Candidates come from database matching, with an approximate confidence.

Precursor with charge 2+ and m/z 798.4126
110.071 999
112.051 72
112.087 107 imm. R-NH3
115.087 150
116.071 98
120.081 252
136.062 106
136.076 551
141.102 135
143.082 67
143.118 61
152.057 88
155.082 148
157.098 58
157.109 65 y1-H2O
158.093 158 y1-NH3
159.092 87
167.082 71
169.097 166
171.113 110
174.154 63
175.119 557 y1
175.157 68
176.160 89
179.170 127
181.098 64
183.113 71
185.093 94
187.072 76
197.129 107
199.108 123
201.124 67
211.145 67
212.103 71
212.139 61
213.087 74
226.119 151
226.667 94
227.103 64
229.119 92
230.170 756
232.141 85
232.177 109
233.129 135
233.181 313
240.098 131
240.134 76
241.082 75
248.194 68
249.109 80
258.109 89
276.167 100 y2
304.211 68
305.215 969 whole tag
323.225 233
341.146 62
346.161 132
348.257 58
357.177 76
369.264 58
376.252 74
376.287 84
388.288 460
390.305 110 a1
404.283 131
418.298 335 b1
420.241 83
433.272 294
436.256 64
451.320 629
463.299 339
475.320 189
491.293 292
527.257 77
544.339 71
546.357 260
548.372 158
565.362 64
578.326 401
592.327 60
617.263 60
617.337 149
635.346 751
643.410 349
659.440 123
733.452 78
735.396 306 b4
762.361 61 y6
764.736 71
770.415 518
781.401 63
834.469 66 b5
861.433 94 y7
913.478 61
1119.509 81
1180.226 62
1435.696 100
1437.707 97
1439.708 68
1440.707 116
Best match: [+304.2071]-LMADVVEEETR
Confidence: probable, 90%
Competing matches: none close
PTMs: a TMTpro tag on the N-terminus; Formula: C61[13C]7H115N15[15N]2O24S; Theoretical neutral mass: 1594.8197 Da; Precursor error: -5.7 ppm; Explained intensity: 17%; Bonds covered: 5 of 10; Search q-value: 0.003; Protein's organism: Homo sapiens; Measured neutral mass: 1594.811 Da; Residues whose order the peaks leave open: M2-D4, V6-E9

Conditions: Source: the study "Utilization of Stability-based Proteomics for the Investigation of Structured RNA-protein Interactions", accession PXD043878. The biological source of the sample is Homo sapiens. Peptides were produced with trypsin as the protease. Instrument used: Orbitrap Exploris 480. Fragmentation used: HCD.